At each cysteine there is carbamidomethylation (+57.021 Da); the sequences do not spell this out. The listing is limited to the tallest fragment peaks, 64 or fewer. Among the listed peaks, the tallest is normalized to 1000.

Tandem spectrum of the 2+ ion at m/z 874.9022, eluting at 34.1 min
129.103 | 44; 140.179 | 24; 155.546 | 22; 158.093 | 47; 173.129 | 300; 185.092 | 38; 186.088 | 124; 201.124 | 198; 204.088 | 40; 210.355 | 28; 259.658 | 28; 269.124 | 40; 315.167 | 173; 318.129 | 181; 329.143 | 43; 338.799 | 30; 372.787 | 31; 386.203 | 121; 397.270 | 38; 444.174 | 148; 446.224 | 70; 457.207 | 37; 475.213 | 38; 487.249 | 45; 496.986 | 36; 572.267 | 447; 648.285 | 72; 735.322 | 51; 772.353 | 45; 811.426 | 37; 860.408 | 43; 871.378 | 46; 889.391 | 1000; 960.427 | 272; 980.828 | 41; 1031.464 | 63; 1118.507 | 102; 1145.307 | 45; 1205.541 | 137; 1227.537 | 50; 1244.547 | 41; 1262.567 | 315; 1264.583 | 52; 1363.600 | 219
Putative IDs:
* TVNATGSSAAPGSSDKPSD	very strong, 99%
Modifications: none | Precursor error: +2.2 ppm | Explained intensity: 87% | Bonds covered: 13 of 18 | Protein match: Zinc finger CCCH domain-containing protein 4 (ZC3H4, Q9UPT8) | Residues: 1052-1070 | Observed mass: 1747.790 Da | Residues the ladder does not order: T1-V2, P11-G12, S14-D15, P17-D19
Ions assigned:
  318.129 y3
  446.224 y4
  648.285 y6
  735.322 y7
  889.391 y9
  960.427 y10
  1031.464 y11
  1118.507 y12
  1205.541 y13
  1262.567 y14
  1363.600 y15
  201.124 b2
  315.167 b3
  386.203 b4
  487.249 b5
  860.408 b10
  871.378 y9-H2O
  1244.547 y14-H2O
  772.353 b9-NH3
  173.129 a2
  158.093 internal NA-CO
  185.092 internal PS
  186.088 internal NA
  329.143 internal PGSS
  444.174 internal PGSSD
  572.267 internal PGSSDK

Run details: The sample derives from Homo sapiens. Recorded for this sample: strain: HEK293T; material: cells; method: Q Exactive, data-dependent MS/MS. Ion dissociation was performed by HCD.